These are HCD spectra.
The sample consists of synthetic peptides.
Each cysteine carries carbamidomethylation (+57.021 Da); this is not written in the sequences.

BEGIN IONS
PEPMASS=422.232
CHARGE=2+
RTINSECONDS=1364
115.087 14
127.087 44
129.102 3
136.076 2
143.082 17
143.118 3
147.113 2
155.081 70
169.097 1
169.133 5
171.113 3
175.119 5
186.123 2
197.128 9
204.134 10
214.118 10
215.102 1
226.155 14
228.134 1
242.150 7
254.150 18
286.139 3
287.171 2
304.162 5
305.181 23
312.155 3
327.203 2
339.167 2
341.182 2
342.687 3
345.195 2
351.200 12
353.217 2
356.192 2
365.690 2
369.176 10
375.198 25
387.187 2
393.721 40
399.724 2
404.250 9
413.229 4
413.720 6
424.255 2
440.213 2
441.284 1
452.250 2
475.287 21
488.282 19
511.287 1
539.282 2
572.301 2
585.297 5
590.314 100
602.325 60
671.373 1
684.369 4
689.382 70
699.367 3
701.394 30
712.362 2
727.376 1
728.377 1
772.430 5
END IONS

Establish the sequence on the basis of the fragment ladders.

Charge 2+ and m/z 422.232 put the neutral mass of the precursor at 842.449 Da.

The y ions, taken from the C-terminus, build up from water plus a proton (19.018):
y1 147.113: +128.095 = K
y2 204.134: +57.021 = G
y3 305.181: +101.047 = T
y4 404.250: +99.069 = V
y5 475.287: +71.037 = A
y6 590.314: +115.027 = D
y7 689.382: +99.068 = V
MH+ - last y ion: 154.07 = a gap that fits G + P (order open)

b ladder, read from the N-terminal end, beginning with a proton (1.007):
b2 155.081: +154.074 = a gap that fits G + P (order open)
b3 254.150: +99.069 = V
b4 369.176: +115.026 = D
b5 440.213: +71.037 = A
b6 539.282: +99.069 = V
From the final b ion to the full peptide (MH+, water subtracted): 286.16 = an unread stretch

Result: [154.074 Da]VDAVTGK, incomplete where a mass is shown.

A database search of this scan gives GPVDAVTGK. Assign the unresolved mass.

The gap of 154.074 is GP, calculated 154.074.
Total: 842.450 Da calculated, 842.449 Da from the precursor.

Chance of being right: 99%
Fragment assignments: a_2 (127.087), y_1-H2O (129.102), AV-CO internal (143.118), y_1 (147.113), b_2 (155.081), PV-CO internal (169.133), AV internal (171.113), y_2-H2O (186.123), PV internal (197.128), y_2 (204.134), VD internal (215.102), a_3 (226.155), b_3 (254.150), VDA internal (286.139), y_3-H2O (287.171), y_3 (305.181), PVD internal (312.155), a_4 (341.182), y_7^2 (345.195), b_4 (369.176), DAVT internal (387.187), y_8^2 (393.721), y_4 (404.250), parent-H2O^2 (413.229), parent-NH3^2 (413.720), b_5 (440.213), y_5 (475.287), a_6 (511.287), b_6 (539.282), y_6-H2O (572.301), y_6 (590.314), y_7-H2O (671.373), y_7 (689.382)